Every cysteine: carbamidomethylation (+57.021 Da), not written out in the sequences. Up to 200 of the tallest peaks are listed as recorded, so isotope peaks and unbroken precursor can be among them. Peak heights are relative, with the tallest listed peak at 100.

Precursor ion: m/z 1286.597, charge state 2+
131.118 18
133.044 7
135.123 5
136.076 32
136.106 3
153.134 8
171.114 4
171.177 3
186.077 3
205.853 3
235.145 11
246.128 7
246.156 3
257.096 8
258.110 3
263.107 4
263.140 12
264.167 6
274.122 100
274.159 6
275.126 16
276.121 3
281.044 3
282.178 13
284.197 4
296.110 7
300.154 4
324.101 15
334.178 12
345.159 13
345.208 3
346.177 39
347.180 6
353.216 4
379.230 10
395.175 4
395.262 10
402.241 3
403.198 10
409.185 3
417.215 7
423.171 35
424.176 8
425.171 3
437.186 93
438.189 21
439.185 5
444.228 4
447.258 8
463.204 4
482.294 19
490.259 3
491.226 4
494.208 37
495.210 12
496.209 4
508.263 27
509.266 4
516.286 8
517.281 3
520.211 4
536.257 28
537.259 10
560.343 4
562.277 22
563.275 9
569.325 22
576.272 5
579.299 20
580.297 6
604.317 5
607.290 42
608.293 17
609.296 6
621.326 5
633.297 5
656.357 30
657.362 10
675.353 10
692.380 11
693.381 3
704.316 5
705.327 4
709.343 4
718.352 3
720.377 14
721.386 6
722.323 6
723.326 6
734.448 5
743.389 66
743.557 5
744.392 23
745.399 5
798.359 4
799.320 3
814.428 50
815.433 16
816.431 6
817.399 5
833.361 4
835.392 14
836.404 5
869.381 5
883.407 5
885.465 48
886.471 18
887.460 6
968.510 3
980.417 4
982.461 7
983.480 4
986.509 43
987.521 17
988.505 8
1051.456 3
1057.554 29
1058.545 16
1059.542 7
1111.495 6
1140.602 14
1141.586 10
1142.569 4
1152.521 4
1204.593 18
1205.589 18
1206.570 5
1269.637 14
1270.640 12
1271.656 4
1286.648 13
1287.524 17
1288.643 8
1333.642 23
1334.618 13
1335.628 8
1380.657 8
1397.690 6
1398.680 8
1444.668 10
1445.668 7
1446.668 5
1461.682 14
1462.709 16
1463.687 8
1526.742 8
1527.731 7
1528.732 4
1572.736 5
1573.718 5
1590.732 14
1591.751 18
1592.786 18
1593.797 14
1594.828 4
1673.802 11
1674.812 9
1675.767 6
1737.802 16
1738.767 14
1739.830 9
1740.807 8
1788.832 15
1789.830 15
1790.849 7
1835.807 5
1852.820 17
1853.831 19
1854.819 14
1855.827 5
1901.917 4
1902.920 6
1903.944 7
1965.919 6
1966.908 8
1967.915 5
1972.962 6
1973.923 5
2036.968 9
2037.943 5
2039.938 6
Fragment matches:
133.044 → imm(C(cam))
135.123 → y1-H2O
136.076 → imm(Y)
136.106 → y1-NH3
153.134 → y1
171.114 → internal VA
235.145 → internal YV-CO
246.128 → a2
258.110 → internal EQ
263.140 → internal YV
264.167 → y2-H2O
274.122 → b2
275.126 → b2 isotope
282.178 → y2
284.197 → internal VAL
296.110 → internal CY-CO
300.154 → internal ALD
324.101 → internal CY
334.178 → internal YVA
395.262 → y3
409.185 → a3
423.171 → internal CYV
424.176 → internal CYV isotope
437.186 → b3
438.189 → b3 isotope
447.258 → internal YVAL
482.294 → y4
494.208 → internal CYVA
495.210 → internal CYVA isotope
496.209 → internal CYVA 2nd isotope
508.263 → a4
509.266 → a4 isotope
536.257 → b4
537.259 → b4 isotope
569.325 → y5
579.299 → a5
580.297 → a5 isotope
607.290 → b5
608.293 → b5 isotope
609.296 → b5 2nd isotope
656.357 → y6
657.362 → y6 isotope
692.380 → a6
693.381 → a6 isotope
720.377 → b6
721.386 → b6 isotope
743.389 → y7
744.392 → y7 isotope
745.399 → y7 2nd isotope
814.428 → y8
815.433 → y8 isotope
816.431 → y8 2nd isotope
817.399 → b7-H2O
835.392 → b7
885.465 → y9
886.471 → y9 isotope
968.510 → y10-H2O
982.461 → b8
986.509 → y10
987.521 → y10 isotope
1057.554 → y11
1204.593 → y12
1205.589 → y12 isotope
1269.637 → y13-CH4SO
1270.640 → y13-CH4SO isotope
1333.642 → y13
1397.690 → y14-CH4SO
1444.668 → y14-NH3
1445.668 → y14-NH3 isotope
1446.668 → y14-NH3 2nd isotope
1461.682 → y14
1526.742 → y15-CH4SO
1572.736 → y15-H2O
1573.718 → y15-NH3
1590.732 → y15
1673.802 → y16-CH4SO
1674.812 → y16-CH4SO isotope
1737.802 → y16
1788.832 → y17-CH4SO
1789.830 → y17-CH4SO isotope
1835.807 → y17-NH3
1852.820 → y17
1853.831 → y17 isotope
1854.819 → y17 2nd isotope
1855.827 → y17 3rd isotope
1901.917 → y18-CH4SO
1902.920 → y18-CH4SO isotope
1965.919 → y18
1966.908 → y18 isotope
1967.915 → y18 2nd isotope
1972.962 → y19-CH4SO
2036.968 → y19
Best match: LCYVALDFEQEM[Oxidation]ATAASSSSLEK[Label:13C(6)], probability 0.99
Formula: C103[13C]6H172N26O41S2
Calculated mass: 2571.1816 Da
Observed mass: 2571.179 Da
Stretches of unproven order: L1-C2

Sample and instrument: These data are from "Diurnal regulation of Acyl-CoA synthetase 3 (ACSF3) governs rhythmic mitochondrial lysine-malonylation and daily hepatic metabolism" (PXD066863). In terms of species, the sample is from Mus musculus. Liver extracts in 8 M urea with inhibitors, mixed with heavy SILAC reference, reduced, alkylated, LysC/trypsin digested, HLB desalted; anti-malonyl-lysine immunoaffinity enrichment; nanoLC C18 90-min gradient on Orbitrap Exploris 480. Recorded for this sample: material: liver; genotype: Acsf3 knockdown (sh-Acsf3); time: 21 hour; extract: anti-malonyl-lysine antibody enrichment; spike-in: heavy SILAC liver reference mix. The digestion used trypsin. Run on Orbitrap Exploris 480, fragmented with HCD.